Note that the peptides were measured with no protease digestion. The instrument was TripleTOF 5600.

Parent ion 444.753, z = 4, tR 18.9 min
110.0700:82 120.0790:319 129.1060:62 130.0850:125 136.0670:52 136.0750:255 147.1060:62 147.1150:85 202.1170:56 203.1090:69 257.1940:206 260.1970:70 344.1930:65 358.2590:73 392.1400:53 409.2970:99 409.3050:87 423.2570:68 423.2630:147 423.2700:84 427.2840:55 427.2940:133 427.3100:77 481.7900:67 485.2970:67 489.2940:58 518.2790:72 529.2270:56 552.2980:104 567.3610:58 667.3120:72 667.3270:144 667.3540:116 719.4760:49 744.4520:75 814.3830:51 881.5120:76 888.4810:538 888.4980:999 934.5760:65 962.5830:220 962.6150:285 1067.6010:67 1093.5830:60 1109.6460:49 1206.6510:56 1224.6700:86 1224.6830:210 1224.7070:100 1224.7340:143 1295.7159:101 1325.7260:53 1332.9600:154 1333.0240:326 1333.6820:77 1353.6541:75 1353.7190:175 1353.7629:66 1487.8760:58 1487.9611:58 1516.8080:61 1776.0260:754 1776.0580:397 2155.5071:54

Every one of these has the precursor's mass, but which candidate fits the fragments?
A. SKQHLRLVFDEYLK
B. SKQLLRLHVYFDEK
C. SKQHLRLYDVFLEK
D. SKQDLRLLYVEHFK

A; SKQHLRLVFDEYLK. b and y ions matched in the spectrum: 14 for A, 3 for B, 3 for C and 2 for D.

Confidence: very high
Ion assignments: 147.1150 y1, 260.1970 y2, 423.2630 y3, 552.2980 y4, 667.3270 y5, 814.3830 y6, 1295.7159 y10, 344.1930 b3, 962.5830 b8, 481.7900 b8 2+, 1109.6460 b9, 1224.6830 b10, 1353.7190 b11, 1516.8080 b12, 130.0850 y1-NH3, 423.2570 b7-H2O 2+, 1206.6510 b10-H2O, 1325.7260 a11, 888.4810 precursor 2+, 392.1400 internal FDE, 110.0700 immonium H, 120.0790 immonium F, 136.0750 immonium Y